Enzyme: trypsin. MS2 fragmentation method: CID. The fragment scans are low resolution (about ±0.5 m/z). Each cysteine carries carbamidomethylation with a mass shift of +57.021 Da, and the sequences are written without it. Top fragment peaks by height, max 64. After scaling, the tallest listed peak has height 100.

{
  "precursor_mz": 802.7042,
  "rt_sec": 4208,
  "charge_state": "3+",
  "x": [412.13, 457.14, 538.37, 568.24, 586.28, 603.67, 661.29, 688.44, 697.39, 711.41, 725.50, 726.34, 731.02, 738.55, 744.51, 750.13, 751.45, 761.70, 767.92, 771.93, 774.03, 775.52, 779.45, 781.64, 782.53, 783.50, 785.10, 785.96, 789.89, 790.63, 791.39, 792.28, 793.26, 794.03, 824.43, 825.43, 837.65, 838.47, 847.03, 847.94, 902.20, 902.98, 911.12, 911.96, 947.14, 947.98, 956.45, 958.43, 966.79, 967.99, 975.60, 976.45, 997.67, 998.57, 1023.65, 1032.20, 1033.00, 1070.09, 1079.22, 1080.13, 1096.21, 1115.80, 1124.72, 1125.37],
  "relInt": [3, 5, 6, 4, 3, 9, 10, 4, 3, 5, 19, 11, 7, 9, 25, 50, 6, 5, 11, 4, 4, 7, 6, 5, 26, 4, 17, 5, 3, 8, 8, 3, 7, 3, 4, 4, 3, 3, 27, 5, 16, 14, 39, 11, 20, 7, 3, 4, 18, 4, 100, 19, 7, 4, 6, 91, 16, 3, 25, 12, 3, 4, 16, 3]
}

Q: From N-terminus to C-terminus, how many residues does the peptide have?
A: 22 amino acid residues.

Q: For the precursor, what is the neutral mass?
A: 2405.091 Da, i.e. (m/z − 1.00728) × 3.

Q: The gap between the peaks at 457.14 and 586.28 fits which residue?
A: Taking the difference yields 129.14, in agreement with glutamate (E), residue mass 129.04.

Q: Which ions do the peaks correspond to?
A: y6 (711.41), y7 +L (824.43), y11^2 (603.67), y12^2 +D (661.29), y14^2 +IE (782.53), y15^2 +E (847.03), y16^2 +Q (911.12), y17^2 +E (975.60), y18^2 +L (1032.20), y19^2 +Q (1096.21), y20^2 +G (1124.72), y20^3 (750.13), b5 (457.14), b6 +E (586.28), b9 +QEI (956.45), b6-H2O (568.24)

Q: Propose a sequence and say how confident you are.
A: SAGQLEQEIEDMGGHLNAYTSR
Probability correct: 0.99

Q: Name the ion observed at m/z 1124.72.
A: m/z 1124.72 is due to y20^2, that is, the last 20 residues (GQLEQEIEDMGGHLNAYTSR), charge 2+.